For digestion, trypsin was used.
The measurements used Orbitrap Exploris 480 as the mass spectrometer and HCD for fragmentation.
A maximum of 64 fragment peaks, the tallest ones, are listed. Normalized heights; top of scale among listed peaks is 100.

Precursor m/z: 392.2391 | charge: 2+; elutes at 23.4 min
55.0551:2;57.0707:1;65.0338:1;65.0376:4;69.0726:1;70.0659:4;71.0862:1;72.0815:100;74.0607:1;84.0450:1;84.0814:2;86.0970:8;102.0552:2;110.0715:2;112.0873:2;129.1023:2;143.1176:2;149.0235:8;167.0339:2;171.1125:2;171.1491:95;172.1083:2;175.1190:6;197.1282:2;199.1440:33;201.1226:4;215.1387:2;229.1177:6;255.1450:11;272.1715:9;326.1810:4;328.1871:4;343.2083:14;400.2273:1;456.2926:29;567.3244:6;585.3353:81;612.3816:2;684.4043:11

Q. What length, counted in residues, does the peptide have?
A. The peptide is 7 residues long.

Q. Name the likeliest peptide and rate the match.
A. VVEIAPR (prob. 99%)

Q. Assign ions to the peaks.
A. 72.0815 imm(V); 171.1491 a2; 585.3353 y5; 199.1440 b2; 456.2926 y4; 343.2083 y3; 255.1450 y2-NH3; 684.4043 y6; 272.1715 y2; 86.0970 imm(L/I); 229.1177 internal-VE; 567.3244 y5-H2O; 175.1190 y1; 201.1226 internal-VE-CO; 70.0659 imm(P); 328.1871 b3; 326.1810 y3-NH3; 102.0552 imm(E); 112.0873 imm(R-NH3); 84.0450 imm(E-H2O)

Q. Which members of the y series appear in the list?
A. y1, y2, y3, y4, y5 and y6.